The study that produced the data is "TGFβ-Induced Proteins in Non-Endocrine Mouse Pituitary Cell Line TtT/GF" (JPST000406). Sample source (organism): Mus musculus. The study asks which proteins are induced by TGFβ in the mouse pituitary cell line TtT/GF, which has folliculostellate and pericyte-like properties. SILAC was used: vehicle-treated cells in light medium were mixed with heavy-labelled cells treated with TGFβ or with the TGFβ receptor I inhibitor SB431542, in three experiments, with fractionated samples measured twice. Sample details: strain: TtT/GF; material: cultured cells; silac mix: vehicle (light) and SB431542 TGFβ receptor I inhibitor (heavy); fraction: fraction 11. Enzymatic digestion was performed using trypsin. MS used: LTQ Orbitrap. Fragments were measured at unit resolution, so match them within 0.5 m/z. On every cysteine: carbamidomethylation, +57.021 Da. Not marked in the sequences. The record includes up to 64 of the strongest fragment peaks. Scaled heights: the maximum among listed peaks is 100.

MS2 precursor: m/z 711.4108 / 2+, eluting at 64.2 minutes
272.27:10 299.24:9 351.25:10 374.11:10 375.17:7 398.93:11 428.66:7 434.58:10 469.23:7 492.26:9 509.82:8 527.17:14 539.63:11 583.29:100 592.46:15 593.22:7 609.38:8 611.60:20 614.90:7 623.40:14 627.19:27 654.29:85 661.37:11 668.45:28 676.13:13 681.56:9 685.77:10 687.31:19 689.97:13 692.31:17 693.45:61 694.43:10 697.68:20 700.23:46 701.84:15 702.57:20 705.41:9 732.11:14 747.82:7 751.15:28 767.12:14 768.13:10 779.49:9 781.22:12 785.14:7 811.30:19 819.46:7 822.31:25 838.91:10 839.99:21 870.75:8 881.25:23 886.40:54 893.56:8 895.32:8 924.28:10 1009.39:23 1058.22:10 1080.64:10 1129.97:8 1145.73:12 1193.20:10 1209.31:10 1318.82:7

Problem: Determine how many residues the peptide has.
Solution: Residues: 13.

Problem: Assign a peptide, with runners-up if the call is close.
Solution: LVEAQNIAPSFVK(+6.02), secure, 99%

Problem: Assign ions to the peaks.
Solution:
y3 398.93
y4-NH3 469.23
y5 583.29
y6 654.29
prec-H2O(2+) 702.57
b7-NH3 751.15
y7 767.12
b8-NH3 822.31
y8 881.25
y9 1009.39
y10 1080.64
y11 1209.31

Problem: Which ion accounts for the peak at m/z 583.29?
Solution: Peak m/z 583.29 -> y5: the last 5 residues (PSFVK), charge 1+.